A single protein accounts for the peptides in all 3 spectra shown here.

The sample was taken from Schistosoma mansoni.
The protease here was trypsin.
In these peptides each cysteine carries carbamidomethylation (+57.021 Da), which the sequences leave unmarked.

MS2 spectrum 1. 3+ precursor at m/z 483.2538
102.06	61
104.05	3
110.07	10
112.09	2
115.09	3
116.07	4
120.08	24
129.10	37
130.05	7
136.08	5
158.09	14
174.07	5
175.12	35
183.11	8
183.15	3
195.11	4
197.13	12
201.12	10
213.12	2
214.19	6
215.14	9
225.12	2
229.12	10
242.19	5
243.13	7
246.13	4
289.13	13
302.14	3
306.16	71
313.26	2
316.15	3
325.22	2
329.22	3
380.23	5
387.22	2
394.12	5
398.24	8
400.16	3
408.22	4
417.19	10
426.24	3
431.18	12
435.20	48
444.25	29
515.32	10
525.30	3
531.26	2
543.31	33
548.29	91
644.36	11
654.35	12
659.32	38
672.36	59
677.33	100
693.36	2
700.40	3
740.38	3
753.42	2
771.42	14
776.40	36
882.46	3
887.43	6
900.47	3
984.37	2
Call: KLSDVEVELEMR
Posterior probability: 99%
Ion assignments: 677.33 (y5), 548.29 (y4), 306.16 (y2), 102.06 (imm(E)), 672.36 (b6), 435.20 (y3), 659.32 (y5-18), 776.40 (y6), 175.12 (y1), 543.31 (b5), 444.25 (b4), 158.09 (y1-17), 771.42 (b7), 289.13 (y2-17), 431.18 (internal-SDVE), 654.35 (b6-18), 644.36 (a6), 515.32 (a5), 201.12 (internal-LS), 229.12 (internal-VE), 417.19 (y3-18), 215.14 (internal-EL-28), 183.11 (internal-LS-18), 243.13 (internal-EL), 887.43 (y7-18), 214.19 (a2), 242.19 (b2), 104.05 (imm(M)), 426.24 (b4-18), 900.47 (b8), 302.14 (internal-SDV), 525.30 (b5-18), 329.22 (b3), 316.15 (internal-LSD), 882.46 (b8-18), 531.26 (y4-17), 753.42 (b7-18), 112.09 (imm(R-17)), 225.12 (internal-EL-18)

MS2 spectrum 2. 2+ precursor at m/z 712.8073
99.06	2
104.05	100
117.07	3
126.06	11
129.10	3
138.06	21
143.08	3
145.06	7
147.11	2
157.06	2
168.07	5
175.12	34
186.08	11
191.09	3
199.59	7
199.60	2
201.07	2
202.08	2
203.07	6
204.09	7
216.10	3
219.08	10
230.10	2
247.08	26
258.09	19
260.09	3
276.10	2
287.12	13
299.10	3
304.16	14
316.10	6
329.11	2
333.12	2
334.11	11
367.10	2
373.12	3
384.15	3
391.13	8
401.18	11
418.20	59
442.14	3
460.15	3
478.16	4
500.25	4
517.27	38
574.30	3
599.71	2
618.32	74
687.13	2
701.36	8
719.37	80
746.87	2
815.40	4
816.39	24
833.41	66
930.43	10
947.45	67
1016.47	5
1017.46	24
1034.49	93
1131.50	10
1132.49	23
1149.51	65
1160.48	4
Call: GSMDSNNTTVNER
Posterior probability: 99%
Ion assignments: 104.05 (imm(M)), 1034.49 (y9), 719.37 (y6), 618.32 (y5), 947.45 (y8), 833.41 (y7), 1149.51 (y10), 418.20 (y3), 517.27 (y4), 175.12 (y1), 247.08 (internal-MD), 1017.46 (y9-17), 816.39 (y7-17), 1132.49 (y10-17), 258.09 (b3-18), 304.16 (y2), 334.11 (internal-SMD), 401.18 (y3-17), 1131.50 (y10-18), 930.43 (y8-17), 219.08 (internal-SM), 391.13 (b4), 701.36 (y6-18), 145.06 (b2), 316.10 (internal-SMD-18), 203.07 (internal-DS), 1016.47 (y9-18), 478.16 (b5), 815.40 (y7-18), 500.25 (y4-17), 373.12 (b4-18), 216.10 (internal-NT), 191.09 (internal-SM-28), 460.15 (b5-18), 117.07 (a2), 202.08 (internal-SN), 201.07 (internal-SM-18), 276.10 (b3)

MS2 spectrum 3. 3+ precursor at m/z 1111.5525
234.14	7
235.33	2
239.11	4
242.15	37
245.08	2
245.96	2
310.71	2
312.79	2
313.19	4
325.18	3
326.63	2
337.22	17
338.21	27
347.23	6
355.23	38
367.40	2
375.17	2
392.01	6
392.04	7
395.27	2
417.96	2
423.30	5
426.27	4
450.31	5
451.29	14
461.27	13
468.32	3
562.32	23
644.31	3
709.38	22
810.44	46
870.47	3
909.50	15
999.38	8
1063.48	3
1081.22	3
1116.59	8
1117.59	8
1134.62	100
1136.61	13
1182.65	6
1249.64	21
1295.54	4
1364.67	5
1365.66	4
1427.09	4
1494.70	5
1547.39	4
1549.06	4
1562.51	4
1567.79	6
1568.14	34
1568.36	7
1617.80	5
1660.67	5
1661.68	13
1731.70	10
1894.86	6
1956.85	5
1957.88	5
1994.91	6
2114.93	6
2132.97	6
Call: QILLASFDQAIHTTNWEDDPQVTFTNLSK
Posterior probability: 99%
Ion assignments: 1134.62 (y10), 810.44 (y7), 355.23 (b3), 242.15 (b2), 338.21 (b3-17), 562.32 (y5), 709.38 (y6), 1249.64 (y11), 337.22 (b3-18), 909.50 (y8), 451.29 (b4-17), 461.27 (y4), 1117.59 (y10-17), 234.14 (y2), 2132.97 (y18), 347.23 (y3), 1182.65 (b11-18), 450.31 (b4-18), 1364.67 (y12), 239.11 (internal-HT), 313.19 (internal-QAI), 870.47 (b8-18), 468.32 (b4), 325.18 (internal-PQV), 245.08 (internal-ED)

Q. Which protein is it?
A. Thimet oligopeptidase (M03 family) (G4LW91).

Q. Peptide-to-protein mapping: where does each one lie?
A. KLSDVEVELEMR (86-97), GSMDSNNTTVNER (417-429), QILLASFDQAIHTTNWEDDPQVTFTNLSK (552-580).

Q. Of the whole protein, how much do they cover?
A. 54 of 682 residues (8%).